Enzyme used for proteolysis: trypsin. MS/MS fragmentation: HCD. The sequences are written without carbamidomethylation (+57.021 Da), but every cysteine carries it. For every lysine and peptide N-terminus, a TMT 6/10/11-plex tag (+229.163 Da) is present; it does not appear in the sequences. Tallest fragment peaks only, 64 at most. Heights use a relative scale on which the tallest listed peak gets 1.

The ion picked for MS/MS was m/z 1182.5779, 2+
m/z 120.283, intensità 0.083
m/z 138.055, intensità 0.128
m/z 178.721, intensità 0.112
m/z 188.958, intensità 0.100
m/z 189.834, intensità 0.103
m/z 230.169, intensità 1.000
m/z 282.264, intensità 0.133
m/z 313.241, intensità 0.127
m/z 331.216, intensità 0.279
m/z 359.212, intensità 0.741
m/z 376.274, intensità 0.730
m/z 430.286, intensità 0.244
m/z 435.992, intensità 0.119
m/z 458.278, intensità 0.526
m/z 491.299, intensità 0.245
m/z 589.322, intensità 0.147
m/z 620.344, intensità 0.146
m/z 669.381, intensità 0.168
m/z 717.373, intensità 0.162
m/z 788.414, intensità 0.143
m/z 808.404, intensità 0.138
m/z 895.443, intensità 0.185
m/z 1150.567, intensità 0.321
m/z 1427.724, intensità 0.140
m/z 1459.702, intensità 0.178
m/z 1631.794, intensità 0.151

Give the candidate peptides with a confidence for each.
EVMQATATSGFTSGM(+15.99)EDK [high, 85%]

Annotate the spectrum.
230.169 = tag ion, 331.216 = a(1)+, 359.212 = b(1)+, 376.274 = y(1)+, 430.286 = a(2)+, 458.278 = b(2)+, 491.299 = y(2)+, 589.322 = b(3)+, 620.344 = y(3)+, 717.373 = b(4)+, 788.414 = b(5)+, 1150.567 = parent-CH4SO++

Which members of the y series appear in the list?
y1, y2 and y3.

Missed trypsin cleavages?
Count: 0.

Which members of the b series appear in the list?
b1, b2, b3, b4 and b5.